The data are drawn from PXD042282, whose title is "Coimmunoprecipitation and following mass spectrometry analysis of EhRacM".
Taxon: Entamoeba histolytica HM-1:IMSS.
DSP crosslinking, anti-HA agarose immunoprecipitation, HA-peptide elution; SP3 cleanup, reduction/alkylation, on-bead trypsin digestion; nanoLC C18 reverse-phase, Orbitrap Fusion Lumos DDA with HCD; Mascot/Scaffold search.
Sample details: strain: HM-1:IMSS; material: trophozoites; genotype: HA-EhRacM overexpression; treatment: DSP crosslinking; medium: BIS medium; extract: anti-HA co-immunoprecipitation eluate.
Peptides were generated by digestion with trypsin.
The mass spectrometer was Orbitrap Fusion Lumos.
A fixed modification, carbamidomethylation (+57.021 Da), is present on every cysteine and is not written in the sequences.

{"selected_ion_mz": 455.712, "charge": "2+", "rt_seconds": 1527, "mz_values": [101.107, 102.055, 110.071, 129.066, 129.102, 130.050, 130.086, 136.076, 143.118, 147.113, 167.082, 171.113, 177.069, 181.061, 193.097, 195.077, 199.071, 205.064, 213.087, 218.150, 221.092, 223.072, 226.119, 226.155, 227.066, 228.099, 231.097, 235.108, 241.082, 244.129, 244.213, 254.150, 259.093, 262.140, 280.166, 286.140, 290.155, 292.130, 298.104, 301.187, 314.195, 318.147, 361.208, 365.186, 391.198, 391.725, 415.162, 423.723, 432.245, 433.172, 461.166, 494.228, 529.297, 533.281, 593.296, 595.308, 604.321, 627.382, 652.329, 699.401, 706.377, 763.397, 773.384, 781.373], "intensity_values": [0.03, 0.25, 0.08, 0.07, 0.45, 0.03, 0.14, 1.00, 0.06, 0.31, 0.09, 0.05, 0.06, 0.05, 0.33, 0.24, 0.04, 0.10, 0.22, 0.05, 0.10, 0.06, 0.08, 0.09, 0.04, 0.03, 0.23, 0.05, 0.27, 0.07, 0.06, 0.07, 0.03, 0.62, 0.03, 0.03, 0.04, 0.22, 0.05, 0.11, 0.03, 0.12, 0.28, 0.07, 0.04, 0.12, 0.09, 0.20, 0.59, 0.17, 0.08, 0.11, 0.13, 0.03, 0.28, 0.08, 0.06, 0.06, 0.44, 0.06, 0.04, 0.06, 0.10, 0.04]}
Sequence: EEGYAVDK [99%]
Elemental formula: C39H59N9O16
Calculated monoisotopic mass: 909.4080 Da
Precursor neutral mass: 909.409 Da
Order not fixed by the main ion series: none
Peaks accounted for:
imm(Y)	136.076
y(2)	262.140
y(4)	432.245
y(1)-H2O	129.102
y(6)	652.329
GY-CO internal	193.097
y(1)	147.113
y(3)	361.208
b(2)-H2O	241.082
a(1)	102.055
a(2)	231.097
GYA internal	292.130
y(1)-NH3	130.086
GY internal	221.092
y(5)	595.308
b(4)-H2O	461.166
y(2)-H2O	244.129
AV-CO internal	143.118
b(3)-H2O	298.104
AV internal	171.113
YA internal	235.108
GYAV internal	391.198
y(7)	781.373
b(2)	259.093
AVD internal	286.140
imm(K)	101.107